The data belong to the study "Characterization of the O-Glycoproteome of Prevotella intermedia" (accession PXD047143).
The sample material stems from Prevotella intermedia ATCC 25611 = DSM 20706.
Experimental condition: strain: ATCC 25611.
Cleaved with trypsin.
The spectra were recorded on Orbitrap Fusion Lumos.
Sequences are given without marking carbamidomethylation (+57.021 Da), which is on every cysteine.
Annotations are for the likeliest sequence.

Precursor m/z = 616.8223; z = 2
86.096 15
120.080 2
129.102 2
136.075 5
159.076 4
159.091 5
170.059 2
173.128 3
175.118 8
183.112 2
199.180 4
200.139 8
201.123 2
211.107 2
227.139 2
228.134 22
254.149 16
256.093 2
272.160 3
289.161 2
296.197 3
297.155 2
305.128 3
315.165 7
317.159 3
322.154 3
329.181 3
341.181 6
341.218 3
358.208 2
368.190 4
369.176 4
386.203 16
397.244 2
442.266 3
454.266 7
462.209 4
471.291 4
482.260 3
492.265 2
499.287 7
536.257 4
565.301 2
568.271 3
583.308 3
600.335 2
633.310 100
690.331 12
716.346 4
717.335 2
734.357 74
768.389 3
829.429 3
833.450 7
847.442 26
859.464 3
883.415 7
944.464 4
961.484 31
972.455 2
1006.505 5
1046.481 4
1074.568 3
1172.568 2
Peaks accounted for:
mz,ion
633.310,y(5)
734.357,y(6)
961.484,y(8)
847.442,y(7)
228.134,internal LN
386.203,b(4)
254.149,b(3)-H2O
86.096,Imm-L/I
200.139,internal LN-CO
175.118,y(1)
315.165,internal SLN
499.287,b(5)
159.091,Imm-W
944.464,y(8)-NH3
369.176,b(4)-NH3
536.257,y(4)
159.076,b(2)
368.190,b(4)-H2O
471.291,a(5)
716.346,y(6)-H2O
462.209,y(3)-NH3
173.128,internal SL-CO
272.160,b(3)
829.429,y(7)-H2O
341.218,internal LNI
1074.568,y(9)
329.181,internal NIT
482.260,b(5)-NH3
317.159,y(5)(2+)
442.266,internal LNIT
583.308,b(6)-NH3
297.155,internal SLN-H2O
717.335,y(6)-NH3
289.161,y(2)
600.335,b(6)
201.123,internal SL
183.112,internal SL-H2O
358.208,a(4)
Proposed peptide: ASLNITPGW[Trp->Kynurenin]NR [90%]
Theoretical neutral mass: 1231.6309 Da
Mass error: -0.7 ppm
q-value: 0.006